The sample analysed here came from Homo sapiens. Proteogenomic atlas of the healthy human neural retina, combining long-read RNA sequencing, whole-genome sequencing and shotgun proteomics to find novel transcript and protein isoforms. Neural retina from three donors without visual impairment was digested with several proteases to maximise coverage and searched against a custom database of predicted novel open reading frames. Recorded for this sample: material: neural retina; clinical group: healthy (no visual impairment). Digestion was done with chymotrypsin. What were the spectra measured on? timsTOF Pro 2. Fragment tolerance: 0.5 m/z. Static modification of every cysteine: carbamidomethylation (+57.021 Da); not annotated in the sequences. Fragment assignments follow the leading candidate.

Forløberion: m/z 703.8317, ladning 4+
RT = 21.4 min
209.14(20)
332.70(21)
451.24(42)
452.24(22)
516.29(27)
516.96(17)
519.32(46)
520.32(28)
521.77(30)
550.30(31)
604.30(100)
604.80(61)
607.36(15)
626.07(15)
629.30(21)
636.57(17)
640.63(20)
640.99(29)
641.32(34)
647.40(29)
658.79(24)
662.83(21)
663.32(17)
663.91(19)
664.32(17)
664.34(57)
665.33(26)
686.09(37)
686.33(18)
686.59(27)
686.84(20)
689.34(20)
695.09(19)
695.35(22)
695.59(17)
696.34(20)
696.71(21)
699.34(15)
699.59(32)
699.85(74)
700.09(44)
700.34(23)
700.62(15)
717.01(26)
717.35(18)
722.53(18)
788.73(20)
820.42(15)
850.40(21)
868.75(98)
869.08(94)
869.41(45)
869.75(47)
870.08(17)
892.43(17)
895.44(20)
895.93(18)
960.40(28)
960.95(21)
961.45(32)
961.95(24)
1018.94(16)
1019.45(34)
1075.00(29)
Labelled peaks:
209.14	b2
332.70	b7++
451.24	b5
516.29	y13+++
519.32	y5
550.30	b6
647.40	y6
664.34	b7
665.33	b7 13C
699.59	precursor-H2O++++
868.75	y23+++
892.43	b9
895.44	y15++
960.40	b17++
961.45	y16++
1018.94	y17++
Candidate peptides:
- AHGGQVNLDMEDHRDEDFVKPKGAF (almost certain)
Elemental formula: C121H182N36O40S
Mass error: -2.1 ppm
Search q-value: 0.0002
Source protein: NSFL1 cofactor p47 (NSFL1C, Q9UNZ2)
Protein positions: 226-250